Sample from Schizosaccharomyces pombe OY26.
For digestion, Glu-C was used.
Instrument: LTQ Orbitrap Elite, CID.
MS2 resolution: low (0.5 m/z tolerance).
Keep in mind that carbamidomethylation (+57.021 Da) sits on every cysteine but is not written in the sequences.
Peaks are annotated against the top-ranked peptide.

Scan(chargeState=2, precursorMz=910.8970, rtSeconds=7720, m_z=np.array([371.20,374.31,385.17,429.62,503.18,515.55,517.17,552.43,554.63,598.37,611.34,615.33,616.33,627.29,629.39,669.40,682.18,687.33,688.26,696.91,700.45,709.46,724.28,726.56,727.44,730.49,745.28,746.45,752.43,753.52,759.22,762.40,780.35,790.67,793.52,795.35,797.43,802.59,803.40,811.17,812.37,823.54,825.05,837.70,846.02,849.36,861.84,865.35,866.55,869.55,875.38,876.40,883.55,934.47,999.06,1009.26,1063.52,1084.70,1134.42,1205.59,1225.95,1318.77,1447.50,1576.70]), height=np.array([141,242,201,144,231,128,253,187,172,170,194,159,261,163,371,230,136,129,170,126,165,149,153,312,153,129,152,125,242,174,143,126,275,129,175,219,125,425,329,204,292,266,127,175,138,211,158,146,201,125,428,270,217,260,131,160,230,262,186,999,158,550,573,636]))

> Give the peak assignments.
y3 (374.31), y4 (503.18), y5 (616.33), y6 (687.33), b4 (371.20), b8 (934.47), b9 (1063.52), b10 (1134.42), b11 (1205.59), b12 (1318.77), b14 (1576.70), y5-H2O (598.37), y6-H2O (669.40), b6-H2O (615.33)

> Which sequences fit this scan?
AEAVFDDWEAALEEPE (99%)